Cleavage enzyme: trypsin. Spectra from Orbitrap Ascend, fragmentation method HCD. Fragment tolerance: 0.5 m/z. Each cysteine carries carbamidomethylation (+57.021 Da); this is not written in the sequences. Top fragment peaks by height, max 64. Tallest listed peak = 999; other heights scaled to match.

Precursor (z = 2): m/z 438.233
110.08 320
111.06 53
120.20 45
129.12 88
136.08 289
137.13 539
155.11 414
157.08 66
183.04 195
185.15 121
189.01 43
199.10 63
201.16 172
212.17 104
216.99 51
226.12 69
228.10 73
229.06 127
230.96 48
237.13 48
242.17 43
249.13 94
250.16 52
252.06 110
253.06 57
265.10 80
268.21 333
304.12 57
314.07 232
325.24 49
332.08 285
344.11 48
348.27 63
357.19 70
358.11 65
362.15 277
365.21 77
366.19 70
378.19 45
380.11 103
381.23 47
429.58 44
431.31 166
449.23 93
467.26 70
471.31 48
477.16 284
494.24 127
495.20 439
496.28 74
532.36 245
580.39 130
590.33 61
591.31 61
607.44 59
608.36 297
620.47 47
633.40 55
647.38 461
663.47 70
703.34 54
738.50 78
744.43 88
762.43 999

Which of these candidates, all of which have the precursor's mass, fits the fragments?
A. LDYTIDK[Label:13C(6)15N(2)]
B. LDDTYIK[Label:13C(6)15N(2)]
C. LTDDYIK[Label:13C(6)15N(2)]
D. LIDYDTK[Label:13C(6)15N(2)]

Candidate B. Count the b and y ions that match: 6 for A, 10 for B, 6 for C and 5 for D.

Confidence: very high, 99%
Peak annotations:
ion	m/z
y1	155.11
y2	268.21
y3	431.31
y4	532.36
y5	647.38
y6	762.43
b2	229.06
b3	344.11
b5	608.36
y1-H2O	137.13
y6-H2O	744.43
b2-NH3	212.17
b5-H2O	590.33
b6-H2O	703.34
a2	201.16
imm Y	136.08